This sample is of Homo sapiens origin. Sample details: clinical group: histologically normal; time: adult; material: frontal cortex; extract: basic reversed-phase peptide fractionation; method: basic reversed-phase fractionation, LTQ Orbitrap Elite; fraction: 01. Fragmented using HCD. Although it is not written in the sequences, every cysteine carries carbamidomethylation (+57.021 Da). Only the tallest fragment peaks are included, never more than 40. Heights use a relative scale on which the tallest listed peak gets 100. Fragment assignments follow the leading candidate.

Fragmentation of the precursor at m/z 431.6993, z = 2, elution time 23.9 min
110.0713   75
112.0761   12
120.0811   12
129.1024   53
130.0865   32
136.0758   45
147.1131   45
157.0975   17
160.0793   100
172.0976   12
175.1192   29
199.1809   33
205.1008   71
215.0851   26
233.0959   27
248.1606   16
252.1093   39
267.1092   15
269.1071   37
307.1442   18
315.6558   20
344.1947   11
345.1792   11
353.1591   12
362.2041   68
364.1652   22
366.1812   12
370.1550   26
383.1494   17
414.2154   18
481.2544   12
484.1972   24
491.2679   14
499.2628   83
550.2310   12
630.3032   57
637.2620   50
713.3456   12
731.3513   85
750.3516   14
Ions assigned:
147.11	y1
248.16	y2
362.20	y3
499.26	y4
630.30	y5
315.66	y5++
731.35	y6
366.18	y6++
233.10	b2
129.10	y1-H2O
130.09	y1-NH3
344.19	y3-H2O
345.18	y3-NH3
481.25	y4-H2O
307.14	y5-NH3++
713.35	y6-H2O
215.09	b2-H2O
205.10	a2
252.11	internal HN
269.11	internal MH
353.16	internal HNT
370.16	internal TMH
383.15	internal MHN
484.20	internal TMHN
110.07	imm(H)
Top candidate: MTMHNTK
Assignment confidence: very high
Modified residues: none
Formula: C34H59N11O11S2
Theoretical neutral mass: 861.3837 Da
Error: +0.4 ppm
Explained intensity: 69%
Protein match: ATP synthase F(0) complex subunit a (MT-ATP6, P00846)
Location: 58-64
Protein's organism: Homo sapiens